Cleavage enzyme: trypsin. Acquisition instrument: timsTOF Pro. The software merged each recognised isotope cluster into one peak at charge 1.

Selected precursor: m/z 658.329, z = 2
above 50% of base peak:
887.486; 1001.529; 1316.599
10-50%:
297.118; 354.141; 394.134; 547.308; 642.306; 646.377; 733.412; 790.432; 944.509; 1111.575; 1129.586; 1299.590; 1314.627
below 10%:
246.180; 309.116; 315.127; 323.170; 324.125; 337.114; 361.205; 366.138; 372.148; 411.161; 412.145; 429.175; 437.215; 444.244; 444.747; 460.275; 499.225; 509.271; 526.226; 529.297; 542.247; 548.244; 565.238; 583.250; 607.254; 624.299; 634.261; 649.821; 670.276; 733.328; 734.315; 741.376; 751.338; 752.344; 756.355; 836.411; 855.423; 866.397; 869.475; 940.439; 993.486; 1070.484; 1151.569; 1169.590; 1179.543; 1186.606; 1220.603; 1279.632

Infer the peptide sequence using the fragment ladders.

Charge 2+ and m/z 658.329 put the neutral mass of the precursor at 1314.643 Da.

y series from the C-terminal end, starting value H2O + H+ (19.018):
y2 246.180: +227.162 = a gap (could be K + V, in either order)
y3 361.205: +115.025 = D
y4 460.275: +99.070 = V
y5 547.308: +87.033 = S
y6 646.377: +99.069 = V
y7 733.412: +87.035 = S
y8 790.432: +57.020 = G
y9 887.486: +97.054 = P
y10 944.509: +57.023 = G
y11 1001.529: +57.020 = G
y12 1129.586: +128.057 = Q
y13 1186.606: +57.020 = G
Delta (MH+ - last y): 129.04 = E

b series, N-terminal residue first, counted from a proton (1.007):
b 315.127: +314.120 = a gap (could be Q + W, in either order)
b 372.148: +57.021 = G
b 429.175: +57.027 = G
b 526.226: +97.051 = P
b 583.250: +57.024 = G
b 670.276: +87.026 = S
b 1070.484: +400.208 = a gap (residues unknown)
The gap from the last b ion to the whole peptide (MH+, less water) is 227.16, which corresponds to a gap (could be A + R, or K + V, in either order)

Reading, N- to C-terminus: EGQGGPGSVSVD[gap 227.162] (unresolved stretches are given as masses).

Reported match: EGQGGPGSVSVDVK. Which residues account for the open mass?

Gap 227.162 -> VK (227.163)
Peptide mass: 1314.642 Da (calculated).

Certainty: 0.99
Labelled peaks: y9 887.486, y11 1001.529, y5 547.308, y10 944.509, y6 646.377, y7 733.412, y8 790.432, y12-H2O 1111.575, b4-H2O 354.141, y12 1129.586, b3-H2O 297.118, b5-H2O 411.161, y3 361.205, p-NH3^2 649.821, y9^2 13C 444.747, y9^2 444.244, b7-H2O 565.238, y9-H2O 869.475, b5-NH3 412.145, y4 460.275, b5 429.175, b4 372.148, b12 1070.484, b3 315.127, y13-NH3 1169.590, y2 246.180, y13 1186.606, y5-H2O 529.297, b6 526.226, b8 670.276, b7 583.250, b9-H2O 751.338